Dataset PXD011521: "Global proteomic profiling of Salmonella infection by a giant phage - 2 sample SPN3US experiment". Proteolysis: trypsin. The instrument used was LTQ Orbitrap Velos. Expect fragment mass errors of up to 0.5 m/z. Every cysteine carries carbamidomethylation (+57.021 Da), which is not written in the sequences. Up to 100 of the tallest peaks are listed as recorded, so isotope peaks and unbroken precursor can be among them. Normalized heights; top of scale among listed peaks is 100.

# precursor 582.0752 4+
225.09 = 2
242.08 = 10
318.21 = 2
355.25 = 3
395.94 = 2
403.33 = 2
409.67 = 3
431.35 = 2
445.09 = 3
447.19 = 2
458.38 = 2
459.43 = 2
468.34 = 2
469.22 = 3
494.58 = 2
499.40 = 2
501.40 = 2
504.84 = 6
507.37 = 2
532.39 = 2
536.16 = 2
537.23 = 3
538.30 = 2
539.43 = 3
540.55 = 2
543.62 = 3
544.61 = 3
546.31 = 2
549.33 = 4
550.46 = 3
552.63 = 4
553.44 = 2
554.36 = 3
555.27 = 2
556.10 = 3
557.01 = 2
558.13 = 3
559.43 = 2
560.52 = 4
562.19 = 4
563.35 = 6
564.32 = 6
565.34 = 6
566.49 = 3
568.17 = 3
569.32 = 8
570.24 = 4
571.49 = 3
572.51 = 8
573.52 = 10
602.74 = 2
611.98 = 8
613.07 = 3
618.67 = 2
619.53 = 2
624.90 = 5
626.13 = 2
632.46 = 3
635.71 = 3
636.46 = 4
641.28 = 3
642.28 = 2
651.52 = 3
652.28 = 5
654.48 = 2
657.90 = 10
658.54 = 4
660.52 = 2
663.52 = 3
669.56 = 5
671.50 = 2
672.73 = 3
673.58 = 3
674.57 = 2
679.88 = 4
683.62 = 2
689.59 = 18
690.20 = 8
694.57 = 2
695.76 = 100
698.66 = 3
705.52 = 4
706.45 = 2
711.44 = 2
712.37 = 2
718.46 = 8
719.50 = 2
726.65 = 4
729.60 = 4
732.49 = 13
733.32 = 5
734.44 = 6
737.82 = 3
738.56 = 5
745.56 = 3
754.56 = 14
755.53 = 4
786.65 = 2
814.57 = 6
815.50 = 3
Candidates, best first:
1) LQLVNHLGIDLGHTPEQILSK: firm
Formula: C104H173N29O31
Theoretical neutral mass: 2324.2852 Da
Error: -5.8 ppm
Matched intensity: 32%
Bond coverage: 3 of 20
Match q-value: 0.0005
Neutral mass: 2324.272 Da
Identified fragments:
* 695.76 = y19+++
* 689.59 = y19-H2O+++
* 754.56 = y14++
* 657.90 = y18+++
* 242.08 = b2
* 355.25 = b3